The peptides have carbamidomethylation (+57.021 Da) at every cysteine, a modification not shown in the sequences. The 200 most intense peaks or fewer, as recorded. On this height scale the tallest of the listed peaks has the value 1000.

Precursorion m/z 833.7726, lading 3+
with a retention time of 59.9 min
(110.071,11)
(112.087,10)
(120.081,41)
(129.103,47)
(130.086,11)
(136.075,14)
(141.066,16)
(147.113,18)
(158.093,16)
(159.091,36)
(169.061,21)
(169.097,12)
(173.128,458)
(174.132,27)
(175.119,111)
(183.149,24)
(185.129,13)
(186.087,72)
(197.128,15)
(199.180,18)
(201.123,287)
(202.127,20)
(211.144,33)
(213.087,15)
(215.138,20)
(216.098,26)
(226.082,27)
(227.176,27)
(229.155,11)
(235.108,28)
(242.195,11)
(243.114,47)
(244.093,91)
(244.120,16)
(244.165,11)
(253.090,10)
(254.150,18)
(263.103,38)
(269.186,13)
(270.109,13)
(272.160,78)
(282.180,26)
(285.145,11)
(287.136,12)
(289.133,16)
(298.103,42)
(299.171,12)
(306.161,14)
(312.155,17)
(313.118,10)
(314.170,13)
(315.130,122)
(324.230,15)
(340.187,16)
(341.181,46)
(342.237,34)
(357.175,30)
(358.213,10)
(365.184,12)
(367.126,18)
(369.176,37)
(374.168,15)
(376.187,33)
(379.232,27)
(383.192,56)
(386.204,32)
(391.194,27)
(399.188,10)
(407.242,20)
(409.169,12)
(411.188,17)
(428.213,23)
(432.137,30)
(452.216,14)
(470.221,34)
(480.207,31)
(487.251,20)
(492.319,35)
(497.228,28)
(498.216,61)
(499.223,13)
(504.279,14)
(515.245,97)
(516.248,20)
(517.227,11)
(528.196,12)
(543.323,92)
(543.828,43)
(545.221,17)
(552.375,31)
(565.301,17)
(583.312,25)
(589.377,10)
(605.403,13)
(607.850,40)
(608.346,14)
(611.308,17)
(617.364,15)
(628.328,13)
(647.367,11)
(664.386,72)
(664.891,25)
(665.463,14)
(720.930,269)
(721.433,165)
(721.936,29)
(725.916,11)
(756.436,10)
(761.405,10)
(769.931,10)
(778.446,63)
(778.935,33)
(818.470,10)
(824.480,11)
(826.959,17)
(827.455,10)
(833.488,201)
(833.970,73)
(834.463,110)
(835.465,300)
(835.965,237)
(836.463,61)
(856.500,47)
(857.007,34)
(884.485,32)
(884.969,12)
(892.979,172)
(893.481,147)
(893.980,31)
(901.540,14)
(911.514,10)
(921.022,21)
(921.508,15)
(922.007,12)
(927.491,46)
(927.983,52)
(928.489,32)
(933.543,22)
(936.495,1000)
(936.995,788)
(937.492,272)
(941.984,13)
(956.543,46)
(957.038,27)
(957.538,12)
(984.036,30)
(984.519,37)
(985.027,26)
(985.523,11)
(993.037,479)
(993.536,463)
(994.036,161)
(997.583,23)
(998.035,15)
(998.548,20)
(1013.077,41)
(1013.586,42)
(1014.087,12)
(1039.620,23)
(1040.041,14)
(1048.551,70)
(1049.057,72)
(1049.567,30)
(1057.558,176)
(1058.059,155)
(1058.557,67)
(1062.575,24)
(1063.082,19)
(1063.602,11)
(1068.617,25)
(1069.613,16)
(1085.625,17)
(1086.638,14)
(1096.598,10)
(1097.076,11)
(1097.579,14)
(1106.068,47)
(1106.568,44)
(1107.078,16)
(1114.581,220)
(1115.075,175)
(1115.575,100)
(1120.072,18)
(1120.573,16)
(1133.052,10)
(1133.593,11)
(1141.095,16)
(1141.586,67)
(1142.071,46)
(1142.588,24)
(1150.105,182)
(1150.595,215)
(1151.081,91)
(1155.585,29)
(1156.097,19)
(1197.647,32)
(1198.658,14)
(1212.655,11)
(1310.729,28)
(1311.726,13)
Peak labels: 175.119 = y1 | 391.194 = y3 | 504.279 = y4 | 617.364 = y5 | 543.323 = y9++ | 607.850 = y10++ | 664.386 = y11++ | 720.930 = y12++ | 778.446 = y13++ | 835.465 = y14++ | 892.979 = y15++ | 936.495 = y16++ | 993.037 = y17++ | 1057.558 = y18++ | 1114.581 = y19++ | 1150.105 = y20++ | 201.123 = b2 | 272.160 = b3 | 386.204 = b4 | 515.245 = b5 | 628.328 = b6 | 941.984 = b17++ | 158.093 = y1-NH3 | 287.136 = y2-NH3 | 374.168 = y3-NH3 | 487.251 = y4-NH3 | 756.436 = y6-NH3 | 997.583 = y8-NH3 | 1068.617 = y9-NH3 | 769.931 = y13-NH3++ | 826.959 = y14-NH3++ | 927.491 = y16-H2O++ | 984.036 = y17-H2O++ | 984.519 = y17-NH3++ | 1048.551 = y18-H2O++ | 1106.068 = y19-NH3++ | 1141.095 = y20-H2O++ | 1141.586 = y20-NH3++ | 254.150 = b3-H2O | 369.176 = b4-NH3 | 498.216 = b5-NH3 | 611.308 = b6-NH3 | 173.128 = a2 | 244.165 = a3 | 185.129 = int LA | 186.087 = int AN | 199.180 = int IL-CO | 216.098 = int NE-CO | 226.082 = int NE-H2O | 227.176 = int IL | 244.093 = int NE | 299.171 = int LAN | 314.170 = int LEA | 315.130 = int ANE | 357.175 = int NEI | 428.213 = int LANE | 432.137 = int SDND | 112.087 = imm R-NH3 | 174.132 = a2 iso1 | 202.127 = b2 iso1 | 499.223 = b5-NH3 iso1 | 516.248 = b5 iso1 | 543.828 = y9++ iso1 | 608.346 = y10++ iso1 | 664.891 = y11++ iso1 | 721.433 = y12++ iso1 | 721.936 = y12++ iso2 | 827.455 = y14-NH3++ iso1 | 835.965 = y14++ iso1 | 836.463 = y14++ iso2 | 893.481 = y15++ iso1 | 893.980 = y15++ iso2 | 936.995 = y16++ iso1 | 937.492 = y16++ iso2 | 985.027 = y17-NH3++ iso1 | 985.523 = y17-NH3++ iso2 | 993.536 = y17++ iso1 | 994.036 = y17++ iso2 | 1049.057 = y18-H2O++ iso1 | 1049.567 = y18-H2O++ iso2 | 1058.059 = y18++ iso1 | 1058.557 = y18++ iso2 | 1069.613 = y9-NH3 iso1 | 1106.568 = y19-NH3++ iso1 | 1107.078 = y19-NH3++ iso2 | 1115.075 = y19++ iso1 | 1115.575 = y19++ iso2
Hits: {"SLANEISDNDILEALQRIISER": "almost certain"}
Calculated mass: 2498.2976 Da | Cleavages seen: 16 of 21 | Neutral mass: 2498.296 Da | Stretches of unproven order: S1-L2, A14-R17, S20-E21

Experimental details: Conditions of this sample: run type: standard. Fragmentation: HCD. Origin: chemical peptide synthesis.